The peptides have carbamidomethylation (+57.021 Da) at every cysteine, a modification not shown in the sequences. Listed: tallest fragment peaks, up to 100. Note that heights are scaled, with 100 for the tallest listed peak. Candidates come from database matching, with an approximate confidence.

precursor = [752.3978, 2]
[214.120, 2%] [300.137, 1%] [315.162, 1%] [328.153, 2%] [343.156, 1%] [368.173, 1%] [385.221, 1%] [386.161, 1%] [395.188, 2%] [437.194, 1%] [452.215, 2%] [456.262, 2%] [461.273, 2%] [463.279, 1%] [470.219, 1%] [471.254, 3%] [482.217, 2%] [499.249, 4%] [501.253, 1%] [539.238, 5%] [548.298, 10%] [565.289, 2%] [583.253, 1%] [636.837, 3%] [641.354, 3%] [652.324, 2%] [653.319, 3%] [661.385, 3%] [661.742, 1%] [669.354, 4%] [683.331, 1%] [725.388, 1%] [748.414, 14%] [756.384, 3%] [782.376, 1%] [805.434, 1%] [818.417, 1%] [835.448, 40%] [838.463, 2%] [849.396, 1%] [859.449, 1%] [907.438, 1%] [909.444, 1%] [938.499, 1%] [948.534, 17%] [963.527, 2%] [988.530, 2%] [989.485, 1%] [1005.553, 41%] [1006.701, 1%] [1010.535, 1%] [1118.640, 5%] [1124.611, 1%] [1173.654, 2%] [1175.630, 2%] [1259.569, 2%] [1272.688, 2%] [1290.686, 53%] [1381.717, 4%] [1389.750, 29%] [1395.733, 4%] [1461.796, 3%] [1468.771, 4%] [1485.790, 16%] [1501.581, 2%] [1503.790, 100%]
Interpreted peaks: 214.120 -> b(2); 386.161 -> b(4); 461.273 -> y(4); 471.254 -> a(5); 482.217 -> b(5)-NH3; 499.249 -> b(5); 539.238 -> b(6)-NH3; 548.298 -> y(5); 636.837 -> y(13)-H2O++; 652.324 -> b(7)-NH3; 661.385 -> y(6); 669.354 -> b(7); 748.414 -> y(7); 756.384 -> b(8); 818.417 -> y(8)-NH3; 835.448 -> y(8); 938.499 -> b(10)-H2O; 948.534 -> y(9); 988.530 -> y(10)-NH3; 1005.553 -> y(10); 1118.640 -> y(11); 1272.688 -> y(13)-H2O; 1290.686 -> y(13); 1389.750 -> y(14); 1503.790 -> parent
Peptide candidates: {"NVN(deam)GLGLSSISSQVK": 0.95}
Molecular formula: C63H110N18O24
Precursor error: -8.6 ppm
Matched intensity: 80%
Bonds covered: 10 of 14
Observed mass: 1502.781 Da

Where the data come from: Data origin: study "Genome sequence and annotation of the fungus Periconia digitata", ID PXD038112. The sample was sourced from Periconia digitata. Cleavage enzyme: trypsin. Measured on timsTOF Pro.